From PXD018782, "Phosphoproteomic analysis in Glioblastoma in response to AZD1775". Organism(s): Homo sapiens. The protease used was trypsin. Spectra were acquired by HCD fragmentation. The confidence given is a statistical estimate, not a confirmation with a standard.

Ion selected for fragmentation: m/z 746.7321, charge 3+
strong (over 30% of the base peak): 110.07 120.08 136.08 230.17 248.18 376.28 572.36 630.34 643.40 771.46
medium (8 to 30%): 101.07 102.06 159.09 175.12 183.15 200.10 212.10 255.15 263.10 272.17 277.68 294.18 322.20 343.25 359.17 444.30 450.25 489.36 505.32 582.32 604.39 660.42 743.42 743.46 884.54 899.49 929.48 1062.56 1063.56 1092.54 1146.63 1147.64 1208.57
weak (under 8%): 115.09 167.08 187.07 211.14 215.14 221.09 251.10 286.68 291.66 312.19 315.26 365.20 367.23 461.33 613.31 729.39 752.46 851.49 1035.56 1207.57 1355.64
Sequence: (+229.16)-LTQAQIFDYGEIPNFPR (secure)
Mods: a TMT 6/10/11-plex tag on the N-terminus | Monoisotopic mass: 2237.1684 Da
Annotation:
- Q immonium, 101.07
- E immonium, 102.06
- F immonium, 120.08
- Y immonium, 136.08
- y1, 175.12
- int. IP-CO, 183.15
- int. GE, 187.07
- int. QA, 200.10
- int. IP, 211.14
- int. PN, 212.10
- int. YG, 221.09
- tag ion, 230.17
- y2-NH3, 255.15
- int. FD, 263.10
- y2, 272.17
- a1, 315.26
- b1, 343.25
- int. PNF, 359.17
- b2, 444.30
- b3, 572.36
- y5-NH3, 613.31
- y5, 630.34
- b4, 643.40
- y6, 743.42
- a5, 743.46
- b5, 771.46
- b6, 884.54
- y8, 929.48
- y9, 1092.54
- b8, 1146.63
- b8 13C, 1147.64
- y10, 1207.57